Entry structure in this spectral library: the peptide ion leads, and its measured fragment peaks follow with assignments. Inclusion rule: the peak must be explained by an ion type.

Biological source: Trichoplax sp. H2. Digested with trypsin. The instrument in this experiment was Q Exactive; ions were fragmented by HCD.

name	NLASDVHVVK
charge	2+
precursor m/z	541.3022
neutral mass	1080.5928
	84.081   30 <immonium K-17>
	86.097   84 <immonium L/I>
	87.056   16 <a1>
	88.040   12 <immonium D>
	110.072   18 <immonium H>
	129.102   49 <y1-18>
	130.086   15 <y1-17>
	147.113   30 <y1>
	200.139   100 <a2>
	228.134   35 <b2>
	246.181   12 <y2>
	299.171   9 <b3>
	581.377   7 <y5>
	783.434   19 <y7>
	854.471   22 <y8>
$$$$
ID confidence: 99%

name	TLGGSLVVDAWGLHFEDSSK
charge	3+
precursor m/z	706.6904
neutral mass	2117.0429
	147.112   6 <y1>
	157.060   4 <internal SS-18>
	159.090   6 <immonium W>
	171.111   2 <internal LG>
	173.127   3 <internal SL-28>
	175.070   3 <internal SS>
	185.164   3 <internal LV-28>
	187.143   100 <a2>
	201.122   6 <internal SL>
	202.080   4 <internal GGS>
	203.065   5 <internal DS>
	213.159   3 <internal LV>
	215.138   18 <b2>
	228.133   4 <internal LGG>
	240.133   3 <internal GSL-18>
	245.075   3 <internal ED>
	258.143   3 <internal GSL>
	272.159   3 <b3>
	314.168   3 <internal VVD>
	315.165   8 <internal LGGS>
	321.176   6 <y3>
	332.107   5 <internal EDS>
	638.799   3 <y11^2+>
	696.306   5 <y12^2+>
	712.309   5 <y6>
	745.845   6 <y13^2+>
	795.378   3 <y14^2+>
	849.374   7 <y7>
	952.455   9 <y18^2+>
	962.453   3 <y8>
	1019.472   12 <y9>
	1205.563   6 <y10>
	1276.582   5 <y11>
	1391.620   9 <y12>
	1490.686   6 <y13>
$$$$
ID confidence: 99%